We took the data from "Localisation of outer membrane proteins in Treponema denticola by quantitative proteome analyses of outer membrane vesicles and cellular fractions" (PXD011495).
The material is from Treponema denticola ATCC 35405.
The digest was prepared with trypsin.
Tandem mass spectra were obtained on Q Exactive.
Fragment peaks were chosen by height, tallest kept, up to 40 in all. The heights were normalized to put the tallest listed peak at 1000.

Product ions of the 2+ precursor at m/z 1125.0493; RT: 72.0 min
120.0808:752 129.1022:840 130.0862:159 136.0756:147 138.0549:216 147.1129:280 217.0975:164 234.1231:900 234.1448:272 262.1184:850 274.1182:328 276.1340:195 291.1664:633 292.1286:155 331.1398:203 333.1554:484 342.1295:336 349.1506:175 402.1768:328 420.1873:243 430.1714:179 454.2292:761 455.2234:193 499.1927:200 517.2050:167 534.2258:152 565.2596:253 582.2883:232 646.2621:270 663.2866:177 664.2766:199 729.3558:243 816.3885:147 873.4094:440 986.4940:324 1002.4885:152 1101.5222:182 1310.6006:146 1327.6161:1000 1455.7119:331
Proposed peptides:
  NFAGGSFIKPEDIGSFQYGSK (confidence 0.99)
Modifications: none; Formula: C103H149N25O32; Cleavages seen: 15 of 20; From protein: TldD/PmbA family protein (TDE_2406, Q73JL2)
Ion assignments:
m/z 120.0808: imm(F)
m/z 129.1022: y1-H2O
m/z 130.0862: y1-NH3
m/z 136.0756: imm(Y)
m/z 147.1129: y1
m/z 234.1231: a2
m/z 234.1448: y2
m/z 262.1184: b2
m/z 276.1340: int FQ
m/z 291.1664: y3
m/z 292.1286: int QY
m/z 333.1554: b3
m/z 342.1295: int PED
m/z 349.1506: int QYG
m/z 420.1873: int GSFQ
m/z 430.1714: b5-NH3
m/z 454.2292: y4
m/z 517.2050: b6-NH3
m/z 534.2258: b6
m/z 565.2596: y5-NH3
m/z 582.2883: y5
m/z 663.2866: b7-H2O
m/z 664.2766: b7-NH3
m/z 729.3558: y6
m/z 816.3885: y7
m/z 873.4094: y8
m/z 986.4940: y9
m/z 1101.5222: y10
m/z 1310.6006: y12-NH3
m/z 1327.6161: y12
m/z 1455.7119: y13